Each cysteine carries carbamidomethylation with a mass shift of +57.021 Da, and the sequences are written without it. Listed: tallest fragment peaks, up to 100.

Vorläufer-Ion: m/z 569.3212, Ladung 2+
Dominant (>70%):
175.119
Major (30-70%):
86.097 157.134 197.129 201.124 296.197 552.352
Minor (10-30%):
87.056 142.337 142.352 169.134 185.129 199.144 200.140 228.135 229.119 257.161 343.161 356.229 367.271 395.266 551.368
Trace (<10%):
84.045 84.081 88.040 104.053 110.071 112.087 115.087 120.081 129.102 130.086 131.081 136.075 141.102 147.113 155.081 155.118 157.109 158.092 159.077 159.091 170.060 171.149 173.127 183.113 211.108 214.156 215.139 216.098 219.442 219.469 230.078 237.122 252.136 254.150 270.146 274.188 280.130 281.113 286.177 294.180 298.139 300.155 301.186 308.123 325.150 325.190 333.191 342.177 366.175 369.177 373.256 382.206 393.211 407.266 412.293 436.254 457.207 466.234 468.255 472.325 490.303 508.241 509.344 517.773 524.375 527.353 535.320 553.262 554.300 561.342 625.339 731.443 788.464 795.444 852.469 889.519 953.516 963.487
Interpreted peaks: 147.113 [y1+], 294.180 [y2+], 407.266 [y3+], 554.300 [y4+], 625.339 [y5+], 795.444 [y7+], 852.469 [y8+], 953.516 [y9+], 185.129 [b2+], 286.177 [b3+], 129.102 [y1-H2O+], 130.086 [y1-NH3+], 490.303 [y4-CH4SO+], 561.342 [y5-CH4SO+], 731.443 [y7-CH4SO+], 788.464 [y8-CH4SO+], 889.519 [y9-CH4SO+], 468.255 [y9-H2O++], 325.190 [b4-H2O+], 382.206 [b5-H2O+], 157.134 [a2+], 84.081 [imm. K-NH3], 86.097 [imm. L/I], 104.053 [imm. M], 120.081 [imm. F]
Plausible peptides: {"ALTGGIAM[Oxidation]LFK": 0.99}
Modifications: oxidation on M8
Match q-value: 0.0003
From protein: Dihydrolipoyl dehydrogenase (Dld, Q9VVL7)
Residues: 129-139

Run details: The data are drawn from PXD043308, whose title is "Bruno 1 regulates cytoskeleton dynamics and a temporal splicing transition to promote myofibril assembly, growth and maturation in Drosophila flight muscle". The specimen is from Drosophila melanogaster. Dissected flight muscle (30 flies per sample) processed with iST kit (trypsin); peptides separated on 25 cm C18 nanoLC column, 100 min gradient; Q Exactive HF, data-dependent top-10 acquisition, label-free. The protein sample was treated with trypsin for digestion. Fragmentation was carried out by HCD, with Q Exactive HF as the instrument.